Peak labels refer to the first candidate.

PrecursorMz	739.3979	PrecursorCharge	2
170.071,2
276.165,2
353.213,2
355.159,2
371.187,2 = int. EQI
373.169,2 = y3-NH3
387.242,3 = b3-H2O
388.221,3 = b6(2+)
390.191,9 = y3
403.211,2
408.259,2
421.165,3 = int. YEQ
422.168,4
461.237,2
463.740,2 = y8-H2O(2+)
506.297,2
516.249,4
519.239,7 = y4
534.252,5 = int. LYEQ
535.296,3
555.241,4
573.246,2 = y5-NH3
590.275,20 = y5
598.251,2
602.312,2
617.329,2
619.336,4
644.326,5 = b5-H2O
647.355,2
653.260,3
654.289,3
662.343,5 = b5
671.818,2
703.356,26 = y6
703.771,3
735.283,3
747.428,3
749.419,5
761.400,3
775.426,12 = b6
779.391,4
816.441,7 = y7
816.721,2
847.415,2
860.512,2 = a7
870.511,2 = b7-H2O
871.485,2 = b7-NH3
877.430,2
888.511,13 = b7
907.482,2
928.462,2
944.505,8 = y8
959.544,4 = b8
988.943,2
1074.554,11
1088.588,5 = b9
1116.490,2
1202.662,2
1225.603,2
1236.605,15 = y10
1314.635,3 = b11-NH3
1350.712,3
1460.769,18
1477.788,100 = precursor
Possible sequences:
#1 KLYEQILAENEK (confidence 0.99)
Mass error: -0.8 ppm | Share of listed intensity explained: 69% | Cleavages seen: 7 of 11 | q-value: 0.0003 | Protein match: Protein phosphatase 1 regulatory subunit 12A (Ppp1r12a, Q9DBR7) | Residues: 933-944 | Residues whose order the peaks leave open: K1-L2, Y3-E4, N10-K12

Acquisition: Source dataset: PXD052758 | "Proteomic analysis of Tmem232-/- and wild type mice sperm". The biological material was derived from Mus musculus. Conditions of this sample: material: sperm from caudal epididymis; time: 8 weeks old; multiplexed genotypes: Tmem232 knockout and wild type. Enzymatic digestion was performed using trypsin. MS used: timsTOF Pro. Processing: isotope clusters collapsed and converted to charge 1; other peaks left as measured.